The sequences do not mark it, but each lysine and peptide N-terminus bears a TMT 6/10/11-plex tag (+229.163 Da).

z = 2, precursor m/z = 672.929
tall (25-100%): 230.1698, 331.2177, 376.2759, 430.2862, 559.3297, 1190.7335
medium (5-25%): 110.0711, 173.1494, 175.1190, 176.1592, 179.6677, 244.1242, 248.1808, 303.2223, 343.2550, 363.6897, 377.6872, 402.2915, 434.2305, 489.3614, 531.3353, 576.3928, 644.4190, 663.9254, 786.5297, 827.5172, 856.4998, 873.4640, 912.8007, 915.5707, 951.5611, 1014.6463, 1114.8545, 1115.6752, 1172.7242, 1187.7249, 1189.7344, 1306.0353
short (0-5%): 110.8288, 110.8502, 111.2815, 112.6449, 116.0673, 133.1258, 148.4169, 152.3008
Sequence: TVELPSLK
Conf.: firm
Modified residues: only the fixed ones | Elemental formula: C56[13C]8H111N11[15N]2O17 | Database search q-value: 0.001 | Order not shown by the fragments: L4-P5
Annotation:
m/z 376.2759: y1
m/z 489.3614: y2
m/z 576.3928: y3
m/z 786.5297: y5
m/z 915.5707: y6
m/z 1014.6463: y7
m/z 331.2177: b1
m/z 430.2862: b2
m/z 559.3297: b3
m/z 856.4998: b6
m/z 303.2223: a1
m/z 402.2915: a2
m/z 531.3353: a3
m/z 663.9254: precursor-H2O^2
m/z 230.1698: cleaved tag

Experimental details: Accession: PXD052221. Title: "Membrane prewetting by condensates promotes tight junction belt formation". This one is from Canis lupus familiaris. APEX2 biotin-phenol labelling, SP3 digestion with trypsin, TMT10plex labelling, high-pH fractionation into 6 fractions, nanoLC on Orbitrap Fusion Lumos, data-dependent acquisition. The sample: strain: MDCK-II. Proteolysis was carried out with trypsin. Mass spectrometer used: Orbitrap Fusion Lumos.